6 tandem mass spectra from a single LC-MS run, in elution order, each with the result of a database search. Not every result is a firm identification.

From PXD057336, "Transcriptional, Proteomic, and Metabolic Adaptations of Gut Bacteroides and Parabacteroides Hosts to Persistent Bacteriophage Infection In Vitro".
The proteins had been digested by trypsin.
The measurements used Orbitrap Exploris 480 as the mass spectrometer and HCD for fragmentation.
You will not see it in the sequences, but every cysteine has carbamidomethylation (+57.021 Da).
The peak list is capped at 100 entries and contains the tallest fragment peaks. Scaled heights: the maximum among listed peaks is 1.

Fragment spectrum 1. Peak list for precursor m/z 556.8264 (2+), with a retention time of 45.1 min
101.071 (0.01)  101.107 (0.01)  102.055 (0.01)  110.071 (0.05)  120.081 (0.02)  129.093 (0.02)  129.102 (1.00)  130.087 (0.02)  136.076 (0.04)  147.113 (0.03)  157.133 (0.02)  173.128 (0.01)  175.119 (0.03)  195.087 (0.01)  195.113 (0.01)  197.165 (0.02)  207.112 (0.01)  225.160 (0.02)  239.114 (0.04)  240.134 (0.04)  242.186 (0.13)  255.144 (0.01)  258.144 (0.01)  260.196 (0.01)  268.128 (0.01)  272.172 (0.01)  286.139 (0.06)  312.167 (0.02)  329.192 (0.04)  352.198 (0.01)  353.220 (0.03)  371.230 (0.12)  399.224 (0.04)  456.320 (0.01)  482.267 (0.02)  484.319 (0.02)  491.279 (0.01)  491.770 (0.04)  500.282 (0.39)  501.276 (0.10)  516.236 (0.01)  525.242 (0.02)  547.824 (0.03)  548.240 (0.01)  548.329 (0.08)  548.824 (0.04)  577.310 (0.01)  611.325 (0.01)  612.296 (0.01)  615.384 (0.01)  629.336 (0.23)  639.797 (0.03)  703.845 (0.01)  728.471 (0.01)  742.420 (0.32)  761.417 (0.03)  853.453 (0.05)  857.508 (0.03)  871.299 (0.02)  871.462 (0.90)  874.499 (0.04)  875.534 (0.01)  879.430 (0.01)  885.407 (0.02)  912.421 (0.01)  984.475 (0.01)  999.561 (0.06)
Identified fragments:
175.119 y1 +R
272.172 y2 +P
329.192 y3 +G
501.276 y5 +TA
629.336 y6 +Q
742.420 y7 +I
871.462 y8 +E
999.561 y9 +K
500.282 y9^2+
242.186 b2 +IK
371.230 b3 +E
255.144 y2-17
312.167 y3-17
611.325 y6-18
853.453 y8-18
491.279 y9-18^2+
491.770 y9-17^2+
225.160 b2-17
353.220 b3-18
547.824 parent-18^2+
240.134 int(KE-18)
258.144 int(KE)
101.071 immonium Q
101.107 immonium K
102.055 immonium E
Possible sequences:
- IKEIQTAGPR 0.99
Molecular formula: C48H85N15O15 | Bond coverage: 8 of 9

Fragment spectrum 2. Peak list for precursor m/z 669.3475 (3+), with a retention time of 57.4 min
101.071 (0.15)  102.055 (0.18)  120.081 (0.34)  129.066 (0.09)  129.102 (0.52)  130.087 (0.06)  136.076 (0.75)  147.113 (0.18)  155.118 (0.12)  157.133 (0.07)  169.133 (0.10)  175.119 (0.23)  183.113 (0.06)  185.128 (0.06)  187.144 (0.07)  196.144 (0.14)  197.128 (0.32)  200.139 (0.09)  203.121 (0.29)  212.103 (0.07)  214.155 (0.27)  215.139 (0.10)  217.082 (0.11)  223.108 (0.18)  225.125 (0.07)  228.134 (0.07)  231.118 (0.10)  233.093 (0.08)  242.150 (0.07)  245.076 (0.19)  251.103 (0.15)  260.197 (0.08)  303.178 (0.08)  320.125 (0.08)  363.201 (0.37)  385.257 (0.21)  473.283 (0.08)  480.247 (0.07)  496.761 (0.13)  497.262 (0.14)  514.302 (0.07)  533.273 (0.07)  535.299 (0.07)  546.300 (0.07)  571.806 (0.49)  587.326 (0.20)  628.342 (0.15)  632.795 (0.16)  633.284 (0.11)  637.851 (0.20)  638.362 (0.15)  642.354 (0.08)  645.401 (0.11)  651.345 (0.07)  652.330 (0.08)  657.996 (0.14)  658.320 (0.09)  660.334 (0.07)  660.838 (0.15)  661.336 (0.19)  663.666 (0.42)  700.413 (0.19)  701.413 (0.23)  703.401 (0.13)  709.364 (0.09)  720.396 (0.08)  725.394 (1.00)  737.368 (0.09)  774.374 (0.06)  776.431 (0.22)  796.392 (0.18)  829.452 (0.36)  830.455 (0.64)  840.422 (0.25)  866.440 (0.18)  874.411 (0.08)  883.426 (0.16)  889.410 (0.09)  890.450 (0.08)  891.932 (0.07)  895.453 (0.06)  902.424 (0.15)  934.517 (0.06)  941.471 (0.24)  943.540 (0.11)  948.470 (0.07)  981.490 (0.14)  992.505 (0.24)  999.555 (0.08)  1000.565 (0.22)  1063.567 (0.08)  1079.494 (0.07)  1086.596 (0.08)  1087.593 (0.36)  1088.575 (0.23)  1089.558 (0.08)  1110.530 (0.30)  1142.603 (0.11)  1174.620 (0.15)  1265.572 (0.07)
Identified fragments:
175.119 y1 +R
385.257 y3 +PI
514.302 y4 +E
628.342 y5 +N
725.394 y6 +P
363.201 y6^2+
840.422 y7 +D
242.150 b2 +QI
225.125 b2-17
774.374 b6-17
902.424 b7-17
101.071 a1
214.155 a2
533.273 int(KEQF)
102.055 immonium E
120.081 immonium F
136.076 immonium Y
Possible sequences:
- QIEYKEQFVDPNEPIR as its M+1 isotope 0.85
Molecular formula: C90H137N23O29 | Bond coverage: 7 of 15

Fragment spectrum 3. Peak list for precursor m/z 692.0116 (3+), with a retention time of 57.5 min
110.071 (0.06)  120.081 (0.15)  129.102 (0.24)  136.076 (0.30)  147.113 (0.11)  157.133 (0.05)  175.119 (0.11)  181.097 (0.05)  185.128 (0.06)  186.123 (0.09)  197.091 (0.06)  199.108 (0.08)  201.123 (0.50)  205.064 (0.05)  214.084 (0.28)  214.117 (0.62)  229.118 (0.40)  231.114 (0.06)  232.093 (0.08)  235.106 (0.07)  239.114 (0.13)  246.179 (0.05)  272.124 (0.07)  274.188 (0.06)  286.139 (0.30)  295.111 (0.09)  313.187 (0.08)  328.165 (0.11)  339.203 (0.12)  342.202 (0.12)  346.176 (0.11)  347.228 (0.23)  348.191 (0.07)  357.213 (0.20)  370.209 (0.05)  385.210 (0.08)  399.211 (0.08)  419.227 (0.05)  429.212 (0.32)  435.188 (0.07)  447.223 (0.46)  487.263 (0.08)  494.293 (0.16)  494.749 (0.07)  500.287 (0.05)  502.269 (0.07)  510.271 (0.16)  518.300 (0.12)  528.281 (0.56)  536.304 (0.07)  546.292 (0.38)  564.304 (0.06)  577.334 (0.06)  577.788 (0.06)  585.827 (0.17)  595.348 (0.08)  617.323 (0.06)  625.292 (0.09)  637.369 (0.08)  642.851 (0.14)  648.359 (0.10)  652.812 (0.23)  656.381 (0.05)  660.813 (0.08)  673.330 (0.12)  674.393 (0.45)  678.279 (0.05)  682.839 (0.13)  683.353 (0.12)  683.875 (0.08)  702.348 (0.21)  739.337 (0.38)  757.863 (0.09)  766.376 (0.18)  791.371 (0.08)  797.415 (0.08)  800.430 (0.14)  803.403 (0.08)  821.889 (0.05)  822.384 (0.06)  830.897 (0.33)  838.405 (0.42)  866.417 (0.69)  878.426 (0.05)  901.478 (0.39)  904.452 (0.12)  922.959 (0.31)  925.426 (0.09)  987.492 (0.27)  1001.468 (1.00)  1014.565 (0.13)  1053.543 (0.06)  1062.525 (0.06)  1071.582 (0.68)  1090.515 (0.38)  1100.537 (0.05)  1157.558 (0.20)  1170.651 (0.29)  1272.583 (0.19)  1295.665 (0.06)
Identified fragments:
175.119 y1 +R
274.188 y2 +V
487.263 y8^2+
652.812 y11^2+ +SED
702.348 y12^2+ +V
766.376 y13^2+ +Q
830.897 y14^2+ +E
866.417 y15^2+ +A
922.959 y16^2+ +I
229.118 b2 +DI
342.202 b3 +I
757.863 y13-17^2+
821.889 y14-18^2+
822.384 y14-17^2+
201.123 a2
Possible sequences:
- DIIAEQVSEDEQARNTVR as its M+1 isotope 0.99
Molecular formula: C84H141N27O34 | Bond coverage: 9 of 17

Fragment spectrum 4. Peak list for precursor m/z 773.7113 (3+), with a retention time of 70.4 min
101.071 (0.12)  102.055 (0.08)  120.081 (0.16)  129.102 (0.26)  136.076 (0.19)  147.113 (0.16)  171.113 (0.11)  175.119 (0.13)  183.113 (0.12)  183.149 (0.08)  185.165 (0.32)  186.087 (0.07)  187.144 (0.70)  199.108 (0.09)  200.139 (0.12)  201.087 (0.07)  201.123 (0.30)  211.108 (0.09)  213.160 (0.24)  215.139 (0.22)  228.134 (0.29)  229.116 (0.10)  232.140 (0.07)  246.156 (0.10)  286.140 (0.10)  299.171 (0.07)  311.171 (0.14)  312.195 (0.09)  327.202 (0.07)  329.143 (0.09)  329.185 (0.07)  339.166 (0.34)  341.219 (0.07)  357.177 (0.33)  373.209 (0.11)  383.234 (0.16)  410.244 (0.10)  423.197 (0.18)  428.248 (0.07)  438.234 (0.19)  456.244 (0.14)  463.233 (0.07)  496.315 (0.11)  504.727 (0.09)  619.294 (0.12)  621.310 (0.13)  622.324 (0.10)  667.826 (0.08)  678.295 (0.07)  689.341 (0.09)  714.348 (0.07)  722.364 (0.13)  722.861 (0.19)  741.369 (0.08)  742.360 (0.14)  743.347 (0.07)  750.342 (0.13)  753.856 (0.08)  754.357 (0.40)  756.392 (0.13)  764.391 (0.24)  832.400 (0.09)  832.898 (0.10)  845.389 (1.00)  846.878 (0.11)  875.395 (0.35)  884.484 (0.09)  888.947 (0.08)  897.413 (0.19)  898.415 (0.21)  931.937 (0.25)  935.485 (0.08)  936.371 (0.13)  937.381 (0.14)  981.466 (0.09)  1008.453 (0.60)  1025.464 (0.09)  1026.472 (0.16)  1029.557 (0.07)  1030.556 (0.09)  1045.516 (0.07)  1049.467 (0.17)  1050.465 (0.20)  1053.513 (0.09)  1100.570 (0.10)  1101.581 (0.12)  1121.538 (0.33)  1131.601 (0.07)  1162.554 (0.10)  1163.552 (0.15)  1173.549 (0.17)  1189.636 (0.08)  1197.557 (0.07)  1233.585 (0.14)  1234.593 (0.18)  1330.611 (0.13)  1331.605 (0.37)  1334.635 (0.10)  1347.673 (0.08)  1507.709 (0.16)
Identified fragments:
175.119 y1 +R
232.140 y2 +G
619.294 y5 +SHY
845.389 y7 +PE
423.197 y7^2+
1008.453 y8 +Y
504.727 y8^2+
1121.538 y9 +I
1334.635 y12 +GGV
667.826 y12^2+
753.856 y14^2+ +GN(+0.98)
846.878 y16^2+ +GE
875.395 y17^2+ +G
931.937 y18^2+ +I
981.466 y19^2+ +V
229.116 b2 +EV
286.140 b3 +G
357.177 b4 +A
456.244 b5 +V
211.108 b2-18
339.166 b4-18
438.234 b5-18
102.055 a1
201.123 a2
428.248 a5
228.134 int(VGA)
327.202 int(VGAV)
329.143 int(N(+0.98)GGV)
341.219 int(GAVI)
136.076 immonium Y
754.357 y14^2+ isotope
Possible sequences:
- EVGAVIGGEGN(+0.98)GGVIYPESHYGR as its M+1 isotope 0.90
Molecular formula: C101H152N28O35 | Bond coverage: 14 of 22

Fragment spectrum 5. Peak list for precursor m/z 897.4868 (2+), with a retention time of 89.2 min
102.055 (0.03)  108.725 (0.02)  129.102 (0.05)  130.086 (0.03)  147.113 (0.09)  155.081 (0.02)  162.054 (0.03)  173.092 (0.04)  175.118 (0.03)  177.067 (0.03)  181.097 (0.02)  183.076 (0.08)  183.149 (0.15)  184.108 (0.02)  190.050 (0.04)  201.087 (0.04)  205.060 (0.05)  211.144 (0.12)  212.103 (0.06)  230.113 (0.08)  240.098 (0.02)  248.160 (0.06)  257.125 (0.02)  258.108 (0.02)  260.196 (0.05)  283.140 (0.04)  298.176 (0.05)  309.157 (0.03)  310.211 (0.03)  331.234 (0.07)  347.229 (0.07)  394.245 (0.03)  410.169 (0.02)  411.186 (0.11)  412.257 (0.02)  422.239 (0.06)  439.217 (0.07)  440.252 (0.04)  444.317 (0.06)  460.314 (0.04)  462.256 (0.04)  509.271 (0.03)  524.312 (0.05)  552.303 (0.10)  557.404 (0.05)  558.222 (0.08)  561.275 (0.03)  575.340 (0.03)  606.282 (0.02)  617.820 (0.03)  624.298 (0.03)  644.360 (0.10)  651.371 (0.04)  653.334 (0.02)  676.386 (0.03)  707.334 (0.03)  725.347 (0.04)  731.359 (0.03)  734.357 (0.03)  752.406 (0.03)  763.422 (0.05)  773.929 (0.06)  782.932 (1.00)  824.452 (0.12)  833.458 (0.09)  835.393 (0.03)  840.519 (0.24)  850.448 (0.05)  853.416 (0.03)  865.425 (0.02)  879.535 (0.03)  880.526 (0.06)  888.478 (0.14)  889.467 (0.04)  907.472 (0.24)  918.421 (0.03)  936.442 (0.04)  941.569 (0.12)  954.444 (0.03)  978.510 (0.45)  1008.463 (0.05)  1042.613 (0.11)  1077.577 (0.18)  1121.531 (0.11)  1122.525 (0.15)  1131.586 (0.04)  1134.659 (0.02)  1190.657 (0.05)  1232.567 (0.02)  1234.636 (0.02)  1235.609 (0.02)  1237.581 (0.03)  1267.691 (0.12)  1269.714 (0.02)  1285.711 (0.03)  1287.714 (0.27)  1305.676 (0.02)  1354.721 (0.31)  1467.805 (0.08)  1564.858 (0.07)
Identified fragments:
147.113 y1 +K
260.196 y2 +I
331.234 y3 +A
444.317 y4 +L
557.404 y5 +I
840.519 y8 +PAD
941.569 y9 +T
1042.613 y10 +T
1267.691 y13 +D(-18.01)GA
1354.721 y14 +S
1467.805 y15 +L
1564.858 y16 +P
782.932 y16^2+
833.458 y17^2+ +T
230.113 b3 +AGT
440.252 b5 +PL
624.298 b7 +SD(-18.01)
954.444 b11
129.102 y1-18
130.086 y1-17
773.929 y16-18^2+
824.452 y17-18^2+
212.103 b3-18
309.157 b4-18
422.239 b5-18
509.271 b6-18
606.282 b7-18
835.393 b10-18
936.442 b11-18
412.257 a5
888.478 parent-18^2+
155.081 int(AT-18)
173.092 int(AT)
183.149 int(PL-28)
211.144 int(PL)
298.176 int(PLS)
Possible sequences:
- AGTPLSD(-18.01)GATTPADILAIK 0.80
- AGTPLS(-18.01)DGATTPADILAIK 0.05
Too few site-determining ions to place the modification firmly.

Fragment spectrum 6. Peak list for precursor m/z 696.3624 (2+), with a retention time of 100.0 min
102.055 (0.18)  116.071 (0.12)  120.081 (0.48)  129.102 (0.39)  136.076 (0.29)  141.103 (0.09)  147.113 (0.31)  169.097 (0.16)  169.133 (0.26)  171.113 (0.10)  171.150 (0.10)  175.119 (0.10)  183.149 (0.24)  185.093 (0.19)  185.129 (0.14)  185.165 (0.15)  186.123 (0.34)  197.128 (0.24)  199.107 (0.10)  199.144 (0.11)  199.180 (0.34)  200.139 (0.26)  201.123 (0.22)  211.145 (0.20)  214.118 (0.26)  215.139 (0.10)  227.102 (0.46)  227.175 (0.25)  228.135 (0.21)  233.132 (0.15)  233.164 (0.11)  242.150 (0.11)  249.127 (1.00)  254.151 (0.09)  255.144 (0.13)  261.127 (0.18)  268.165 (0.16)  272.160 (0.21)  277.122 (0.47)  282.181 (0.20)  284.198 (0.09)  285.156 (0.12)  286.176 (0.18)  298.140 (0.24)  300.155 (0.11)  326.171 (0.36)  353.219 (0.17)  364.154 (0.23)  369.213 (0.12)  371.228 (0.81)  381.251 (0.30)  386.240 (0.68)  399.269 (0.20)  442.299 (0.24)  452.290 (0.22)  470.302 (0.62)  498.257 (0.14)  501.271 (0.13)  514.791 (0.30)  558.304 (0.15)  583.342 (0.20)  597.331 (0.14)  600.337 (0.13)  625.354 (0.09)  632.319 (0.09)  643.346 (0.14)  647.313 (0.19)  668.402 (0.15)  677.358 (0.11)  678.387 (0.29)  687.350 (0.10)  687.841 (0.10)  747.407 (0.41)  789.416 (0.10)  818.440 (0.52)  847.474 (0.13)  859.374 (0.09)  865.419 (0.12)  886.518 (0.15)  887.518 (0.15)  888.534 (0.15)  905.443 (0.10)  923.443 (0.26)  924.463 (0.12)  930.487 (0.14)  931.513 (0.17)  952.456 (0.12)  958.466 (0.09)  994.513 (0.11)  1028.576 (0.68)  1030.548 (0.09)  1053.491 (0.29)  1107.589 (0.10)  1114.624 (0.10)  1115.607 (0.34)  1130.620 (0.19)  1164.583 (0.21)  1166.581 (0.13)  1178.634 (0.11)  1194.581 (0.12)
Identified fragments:
147.113 y1 +K
386.240 y4 +PAA
501.271 y5 +D
600.337 y6 +V
747.407 y7 +F
818.440 y8 +A
931.513 y9 +L
1028.576 y10 +P
514.791 y10^2+
1115.607 y11 +S
558.304 y11^2+
277.122 b2 +M(+31.99)I
364.154 b3 +S
129.102 y1-18
200.139 y2-18
201.123 y2-17
272.160 y3-17
369.213 y4-17
249.127 a2
282.181 int(PLA)
643.346 int(PLAFVD)
120.081 immonium F
Possible sequences:
- M(+31.99)ISPLAFVDPAAK 0.80